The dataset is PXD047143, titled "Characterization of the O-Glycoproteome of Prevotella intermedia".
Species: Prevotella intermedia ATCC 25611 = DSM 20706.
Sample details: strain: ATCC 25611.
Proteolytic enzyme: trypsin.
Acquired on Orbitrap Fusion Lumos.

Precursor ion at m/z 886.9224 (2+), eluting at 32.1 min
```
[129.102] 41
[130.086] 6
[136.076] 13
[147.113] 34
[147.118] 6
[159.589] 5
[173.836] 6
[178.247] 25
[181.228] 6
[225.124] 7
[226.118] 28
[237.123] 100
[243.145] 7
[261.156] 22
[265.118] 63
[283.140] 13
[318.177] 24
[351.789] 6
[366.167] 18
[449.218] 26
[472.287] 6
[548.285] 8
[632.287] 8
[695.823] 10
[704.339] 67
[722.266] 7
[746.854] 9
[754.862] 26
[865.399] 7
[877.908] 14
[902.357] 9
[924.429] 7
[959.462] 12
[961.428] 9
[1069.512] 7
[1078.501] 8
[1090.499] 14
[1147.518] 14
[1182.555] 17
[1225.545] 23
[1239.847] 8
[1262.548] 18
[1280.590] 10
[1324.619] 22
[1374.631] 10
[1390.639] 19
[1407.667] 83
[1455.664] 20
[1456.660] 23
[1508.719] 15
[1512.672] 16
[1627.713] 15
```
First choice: TYTPQSFRDEVMGNK (confidence 90%)
Modifications: none
Calculated monoisotopic mass: 1771.8199 Da
Mass error: +5.8 ppm
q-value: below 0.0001
Measured neutral mass: 1771.830 Da
Order taken from the database: T1-Y2, P4-Q5, S6-E10
What each peak is:
y1 147.113
y2 261.156
y3 318.177
y4 449.218
y5 548.285
y10 1182.555
y12 1407.667
y12++ 704.339
y13 1508.719
y13++ 754.862
b2 265.118
b3 366.167
b10 1225.545
b11 1324.619
b12 1455.664
b13 1512.672
y1-H2O 129.102
y1-NH3 130.086
y2-H2O 243.145
y12-NH3 1390.639
y12-NH3++ 695.823
b9-H2O 1078.501
a2 237.123
p-H2O++ 877.908
int. PQ 226.118
imm. Y 136.076
b12 isotope 1456.660